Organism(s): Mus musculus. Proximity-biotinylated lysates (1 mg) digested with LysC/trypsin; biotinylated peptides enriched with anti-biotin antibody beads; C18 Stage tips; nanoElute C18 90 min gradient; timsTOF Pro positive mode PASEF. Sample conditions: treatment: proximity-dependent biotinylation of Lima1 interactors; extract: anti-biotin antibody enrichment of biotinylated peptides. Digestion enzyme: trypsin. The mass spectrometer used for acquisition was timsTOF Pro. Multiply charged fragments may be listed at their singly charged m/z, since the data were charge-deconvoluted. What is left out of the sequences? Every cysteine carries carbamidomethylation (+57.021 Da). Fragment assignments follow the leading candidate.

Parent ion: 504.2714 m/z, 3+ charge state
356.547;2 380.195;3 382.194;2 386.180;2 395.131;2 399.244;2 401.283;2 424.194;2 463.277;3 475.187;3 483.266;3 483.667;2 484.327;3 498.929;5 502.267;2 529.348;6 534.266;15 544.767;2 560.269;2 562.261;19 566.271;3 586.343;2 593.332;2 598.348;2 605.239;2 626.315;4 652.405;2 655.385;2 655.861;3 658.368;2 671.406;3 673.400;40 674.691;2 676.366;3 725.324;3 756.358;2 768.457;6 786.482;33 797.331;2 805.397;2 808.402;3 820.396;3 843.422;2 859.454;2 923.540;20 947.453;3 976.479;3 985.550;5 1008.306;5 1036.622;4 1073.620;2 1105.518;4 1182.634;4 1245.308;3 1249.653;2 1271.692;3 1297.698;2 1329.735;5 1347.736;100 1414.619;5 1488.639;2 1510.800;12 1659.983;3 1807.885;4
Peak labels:
* 401.283 = y3 +LLR
* 529.348 = y4 +Q
* 673.400 = y6 +GS
* 786.482 = y7 +L
* 923.540 = y8 +H
* 1036.622 = y9 +L
* 1347.736 = y12 +Q(-nh3)EA
* 475.187 = b4
* 725.324 = b6 +LH
* 655.385 = y6-H2O
* 1329.735 = y12-H2O
* 820.396 = b7-H2O
* 1510.800 = precursor
Rank 1: YQ(-nh3)EALHLGSQLLR
Estimated confidence: fair
Next best: n/a
Measured neutral mass: 1509.792 Da